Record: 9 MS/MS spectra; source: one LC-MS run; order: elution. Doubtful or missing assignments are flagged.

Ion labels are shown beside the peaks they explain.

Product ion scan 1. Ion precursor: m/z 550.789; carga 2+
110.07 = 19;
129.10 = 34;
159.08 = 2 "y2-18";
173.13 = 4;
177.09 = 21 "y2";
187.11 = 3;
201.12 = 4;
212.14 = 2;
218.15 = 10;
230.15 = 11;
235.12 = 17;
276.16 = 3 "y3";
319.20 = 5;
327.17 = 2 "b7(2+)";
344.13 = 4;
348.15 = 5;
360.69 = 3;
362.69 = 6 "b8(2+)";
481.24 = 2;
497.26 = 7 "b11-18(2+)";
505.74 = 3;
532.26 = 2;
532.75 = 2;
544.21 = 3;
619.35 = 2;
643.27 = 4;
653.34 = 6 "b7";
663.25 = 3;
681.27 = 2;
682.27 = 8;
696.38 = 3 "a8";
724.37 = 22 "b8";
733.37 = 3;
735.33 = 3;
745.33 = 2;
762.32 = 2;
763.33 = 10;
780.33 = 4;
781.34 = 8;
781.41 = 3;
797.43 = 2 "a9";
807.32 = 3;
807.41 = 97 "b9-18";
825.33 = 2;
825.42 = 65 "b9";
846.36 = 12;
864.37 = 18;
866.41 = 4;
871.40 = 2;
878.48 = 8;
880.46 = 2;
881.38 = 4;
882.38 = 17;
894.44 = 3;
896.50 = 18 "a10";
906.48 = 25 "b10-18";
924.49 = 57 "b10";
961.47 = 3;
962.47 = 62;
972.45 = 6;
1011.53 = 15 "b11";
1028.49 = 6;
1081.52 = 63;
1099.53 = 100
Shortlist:
* SPRPGSAATVSA: probable, 90%
Formula: C45H77N15O17
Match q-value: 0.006
Protein's organism: Homo sapiens
Likely interfering peptide: HPMDAEVTKA, 2+, precursor 549.77. Ions: y2 218.15, b2 235.12, y3 319.20, b6 681.27, y7 733.37, b7 780.33, b8 881.38, y9 961.47

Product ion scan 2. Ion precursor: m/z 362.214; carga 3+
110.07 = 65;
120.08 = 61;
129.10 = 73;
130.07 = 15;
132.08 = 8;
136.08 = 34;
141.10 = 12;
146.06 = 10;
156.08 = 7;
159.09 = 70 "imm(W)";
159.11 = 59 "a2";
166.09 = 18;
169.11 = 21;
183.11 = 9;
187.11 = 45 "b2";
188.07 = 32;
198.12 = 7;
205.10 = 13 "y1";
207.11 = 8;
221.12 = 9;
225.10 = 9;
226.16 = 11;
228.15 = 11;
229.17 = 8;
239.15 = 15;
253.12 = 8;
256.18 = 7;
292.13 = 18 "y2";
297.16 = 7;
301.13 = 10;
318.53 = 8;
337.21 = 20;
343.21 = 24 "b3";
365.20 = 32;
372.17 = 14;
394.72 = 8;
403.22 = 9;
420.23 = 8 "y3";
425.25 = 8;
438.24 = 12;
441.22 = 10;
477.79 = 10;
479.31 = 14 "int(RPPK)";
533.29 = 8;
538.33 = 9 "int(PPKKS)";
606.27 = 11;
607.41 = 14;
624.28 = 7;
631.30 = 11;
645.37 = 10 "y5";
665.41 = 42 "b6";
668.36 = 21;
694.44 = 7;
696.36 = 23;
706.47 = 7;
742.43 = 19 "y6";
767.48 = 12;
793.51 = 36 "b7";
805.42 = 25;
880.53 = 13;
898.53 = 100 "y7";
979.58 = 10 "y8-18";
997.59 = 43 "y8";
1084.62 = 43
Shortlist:
* SVRPPKKSW: secure, 99%
Formula: C50H81N15O12
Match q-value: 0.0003
Protein's organism: Homo sapiens
Likely interfering peptide: RAHPAYHSF, 3+, precursor 362.51. Ions: y1 166.09, b2 228.15, y2 253.12, b3 365.20, b5 533.29, y5 624.28, b6 696.36

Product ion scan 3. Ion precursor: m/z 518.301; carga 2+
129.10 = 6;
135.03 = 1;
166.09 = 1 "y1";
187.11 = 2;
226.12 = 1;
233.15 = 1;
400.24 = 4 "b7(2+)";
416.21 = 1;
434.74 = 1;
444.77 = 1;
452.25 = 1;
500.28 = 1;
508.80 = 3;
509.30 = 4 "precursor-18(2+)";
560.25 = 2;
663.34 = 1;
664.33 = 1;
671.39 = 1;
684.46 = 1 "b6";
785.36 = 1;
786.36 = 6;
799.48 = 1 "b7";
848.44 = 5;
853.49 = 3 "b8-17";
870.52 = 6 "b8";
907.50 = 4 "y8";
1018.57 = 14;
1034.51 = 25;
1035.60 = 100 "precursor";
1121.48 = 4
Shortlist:
* KSARKIDAF: probable, 90%
Formula: C46H78N14O13
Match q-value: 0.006
Protein's organism: Homo sapiens

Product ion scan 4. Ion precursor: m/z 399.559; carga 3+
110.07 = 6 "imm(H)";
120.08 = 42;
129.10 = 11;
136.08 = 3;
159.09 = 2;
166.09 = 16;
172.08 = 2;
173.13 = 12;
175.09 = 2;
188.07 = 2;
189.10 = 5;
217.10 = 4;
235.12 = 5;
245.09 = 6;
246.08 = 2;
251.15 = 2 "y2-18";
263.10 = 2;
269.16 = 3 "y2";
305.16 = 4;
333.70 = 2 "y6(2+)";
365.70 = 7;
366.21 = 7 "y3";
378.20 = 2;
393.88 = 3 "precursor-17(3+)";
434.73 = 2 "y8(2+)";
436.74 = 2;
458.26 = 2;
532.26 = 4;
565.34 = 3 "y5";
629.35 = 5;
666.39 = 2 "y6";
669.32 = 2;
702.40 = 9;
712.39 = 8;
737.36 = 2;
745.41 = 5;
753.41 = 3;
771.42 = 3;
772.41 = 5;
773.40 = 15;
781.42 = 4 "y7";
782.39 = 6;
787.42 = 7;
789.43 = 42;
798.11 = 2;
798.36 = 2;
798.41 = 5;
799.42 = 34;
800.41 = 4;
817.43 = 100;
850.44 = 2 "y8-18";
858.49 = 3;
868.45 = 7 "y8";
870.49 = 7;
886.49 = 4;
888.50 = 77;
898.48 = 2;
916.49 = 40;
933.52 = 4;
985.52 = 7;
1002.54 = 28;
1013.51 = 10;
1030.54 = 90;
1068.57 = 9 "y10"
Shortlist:
* KSLSDTAKPHI: probable, 90%
Formula: C52H89N15O17
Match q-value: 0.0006
Protein's organism: Homo sapiens

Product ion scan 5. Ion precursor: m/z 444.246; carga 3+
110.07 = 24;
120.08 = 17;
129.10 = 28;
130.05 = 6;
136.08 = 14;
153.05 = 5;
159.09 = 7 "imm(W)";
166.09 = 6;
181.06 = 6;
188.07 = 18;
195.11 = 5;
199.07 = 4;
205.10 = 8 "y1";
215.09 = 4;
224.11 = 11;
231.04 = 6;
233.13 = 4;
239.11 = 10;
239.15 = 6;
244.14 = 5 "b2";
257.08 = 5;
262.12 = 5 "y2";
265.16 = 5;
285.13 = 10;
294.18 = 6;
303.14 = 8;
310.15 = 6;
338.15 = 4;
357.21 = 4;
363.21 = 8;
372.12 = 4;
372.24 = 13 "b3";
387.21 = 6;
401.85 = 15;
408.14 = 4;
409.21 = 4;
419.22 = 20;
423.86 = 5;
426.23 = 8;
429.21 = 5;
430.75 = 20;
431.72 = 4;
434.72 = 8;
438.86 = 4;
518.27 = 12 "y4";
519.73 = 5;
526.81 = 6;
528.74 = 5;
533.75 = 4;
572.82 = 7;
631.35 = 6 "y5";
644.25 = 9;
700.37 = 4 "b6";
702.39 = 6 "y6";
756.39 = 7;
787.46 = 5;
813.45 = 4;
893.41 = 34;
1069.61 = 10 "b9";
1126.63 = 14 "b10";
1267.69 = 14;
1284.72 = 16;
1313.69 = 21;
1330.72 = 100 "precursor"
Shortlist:
* RSKQEALKQGW: probable, 90%
Formula: C58H95N19O17
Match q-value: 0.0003
Protein's organism: Homo sapiens

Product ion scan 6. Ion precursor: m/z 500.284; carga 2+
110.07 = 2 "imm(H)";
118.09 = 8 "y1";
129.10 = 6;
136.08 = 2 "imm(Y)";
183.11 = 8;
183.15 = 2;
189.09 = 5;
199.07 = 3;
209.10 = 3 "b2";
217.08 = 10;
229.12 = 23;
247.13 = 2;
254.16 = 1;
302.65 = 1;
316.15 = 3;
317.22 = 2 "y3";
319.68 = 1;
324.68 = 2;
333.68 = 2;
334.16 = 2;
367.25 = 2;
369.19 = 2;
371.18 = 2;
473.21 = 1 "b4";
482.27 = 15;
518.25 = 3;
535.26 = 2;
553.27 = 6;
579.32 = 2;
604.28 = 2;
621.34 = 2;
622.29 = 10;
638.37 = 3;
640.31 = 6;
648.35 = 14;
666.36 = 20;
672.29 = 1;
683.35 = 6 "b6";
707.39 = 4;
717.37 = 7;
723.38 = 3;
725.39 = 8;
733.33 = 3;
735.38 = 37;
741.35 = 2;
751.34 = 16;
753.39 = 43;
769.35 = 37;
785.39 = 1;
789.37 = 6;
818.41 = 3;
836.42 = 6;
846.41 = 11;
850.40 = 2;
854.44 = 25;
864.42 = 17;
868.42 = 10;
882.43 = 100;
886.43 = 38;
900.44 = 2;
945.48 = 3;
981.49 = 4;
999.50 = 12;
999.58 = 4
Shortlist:
* HATYPIKAV: uncertain, 45%
Likely interfering peptide: LPRDPSSEV, 2+, precursor 500.26. Ions: y2 247.13, y3 334.16, b3 367.25, b4 482.27, y5 518.25, b5 579.32, b6 666.36, b7 753.39, y7 789.37, b8 882.43, y8 886.43

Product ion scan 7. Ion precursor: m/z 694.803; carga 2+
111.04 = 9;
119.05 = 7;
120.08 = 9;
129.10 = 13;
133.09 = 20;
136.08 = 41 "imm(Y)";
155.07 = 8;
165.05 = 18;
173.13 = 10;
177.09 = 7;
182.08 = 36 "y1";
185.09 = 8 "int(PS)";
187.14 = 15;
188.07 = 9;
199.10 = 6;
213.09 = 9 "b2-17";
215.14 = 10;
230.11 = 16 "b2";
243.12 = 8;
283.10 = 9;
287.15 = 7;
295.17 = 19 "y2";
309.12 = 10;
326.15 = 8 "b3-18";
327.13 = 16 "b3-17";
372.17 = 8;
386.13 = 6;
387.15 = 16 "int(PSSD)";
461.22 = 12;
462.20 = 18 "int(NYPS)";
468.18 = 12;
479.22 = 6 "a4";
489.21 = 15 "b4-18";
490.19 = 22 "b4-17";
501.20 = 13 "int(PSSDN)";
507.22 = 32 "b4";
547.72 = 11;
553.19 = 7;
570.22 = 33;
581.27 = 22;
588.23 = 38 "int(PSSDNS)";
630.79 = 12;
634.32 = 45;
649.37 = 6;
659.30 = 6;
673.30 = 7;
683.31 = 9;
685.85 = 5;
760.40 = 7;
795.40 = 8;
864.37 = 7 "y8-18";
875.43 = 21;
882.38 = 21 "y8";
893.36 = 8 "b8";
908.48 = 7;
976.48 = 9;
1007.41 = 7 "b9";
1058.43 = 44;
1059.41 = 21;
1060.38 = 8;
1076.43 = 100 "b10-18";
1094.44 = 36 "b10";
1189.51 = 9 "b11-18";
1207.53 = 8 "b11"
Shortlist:
* QTNYPSSDNSLY: secure, 99%
Formula: C59H85N15O24
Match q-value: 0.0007
Protein's organism: Homo sapiens

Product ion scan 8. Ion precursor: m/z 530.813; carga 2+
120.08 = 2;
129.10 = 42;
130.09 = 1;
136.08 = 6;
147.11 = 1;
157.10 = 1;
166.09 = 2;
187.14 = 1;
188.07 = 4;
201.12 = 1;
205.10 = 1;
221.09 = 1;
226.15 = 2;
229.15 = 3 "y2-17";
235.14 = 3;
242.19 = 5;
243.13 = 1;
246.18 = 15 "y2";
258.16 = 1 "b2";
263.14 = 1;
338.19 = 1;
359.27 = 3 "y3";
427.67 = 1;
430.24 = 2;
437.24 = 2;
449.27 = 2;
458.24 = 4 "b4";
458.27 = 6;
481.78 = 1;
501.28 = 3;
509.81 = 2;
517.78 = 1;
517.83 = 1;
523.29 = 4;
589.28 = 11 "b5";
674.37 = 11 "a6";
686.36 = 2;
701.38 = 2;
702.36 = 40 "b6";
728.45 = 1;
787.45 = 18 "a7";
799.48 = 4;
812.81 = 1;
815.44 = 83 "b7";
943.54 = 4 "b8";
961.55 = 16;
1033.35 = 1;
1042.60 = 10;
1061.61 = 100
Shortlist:
* TRAEMILKV: secure, 99%
Formula: C46H85N13O13S
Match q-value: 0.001
Protein's organism: Homo sapiens

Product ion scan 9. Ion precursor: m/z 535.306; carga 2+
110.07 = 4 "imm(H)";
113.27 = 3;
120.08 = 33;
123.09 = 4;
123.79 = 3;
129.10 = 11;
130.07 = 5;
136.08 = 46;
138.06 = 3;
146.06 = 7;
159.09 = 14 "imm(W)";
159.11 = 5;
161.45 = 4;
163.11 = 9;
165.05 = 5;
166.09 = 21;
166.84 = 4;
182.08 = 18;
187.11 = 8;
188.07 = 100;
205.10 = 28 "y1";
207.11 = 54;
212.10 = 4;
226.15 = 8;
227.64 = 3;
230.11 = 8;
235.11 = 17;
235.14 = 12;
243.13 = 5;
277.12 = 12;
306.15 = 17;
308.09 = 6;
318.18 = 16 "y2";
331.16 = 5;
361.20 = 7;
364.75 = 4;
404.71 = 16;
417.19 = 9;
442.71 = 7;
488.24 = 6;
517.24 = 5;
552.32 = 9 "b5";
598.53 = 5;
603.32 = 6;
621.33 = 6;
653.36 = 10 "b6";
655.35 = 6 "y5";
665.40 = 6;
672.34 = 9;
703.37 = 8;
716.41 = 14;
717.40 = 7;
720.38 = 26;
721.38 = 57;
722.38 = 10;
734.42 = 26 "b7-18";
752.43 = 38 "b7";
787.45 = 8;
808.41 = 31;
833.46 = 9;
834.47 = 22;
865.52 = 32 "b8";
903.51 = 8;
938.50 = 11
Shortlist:
* LSTLHTVLW: secure, 99%
Formula: C51H80N12O13
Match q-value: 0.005
Protein's organism: Homo sapiens

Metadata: Origin (species): Homo sapiens. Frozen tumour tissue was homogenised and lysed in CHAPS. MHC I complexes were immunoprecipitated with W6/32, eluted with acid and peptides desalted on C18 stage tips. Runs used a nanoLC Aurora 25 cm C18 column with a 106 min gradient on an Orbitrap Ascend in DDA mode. Recorded for this sample: material: primary tumor tissue (colon); clinical group: colorectal adenocarcinoma; extract: HLA class I peptides (W6/32 immunoprecipitation). No protease digestion was performed before the peptides were measured. The experiment used Orbitrap Ascend as its mass spectrometer.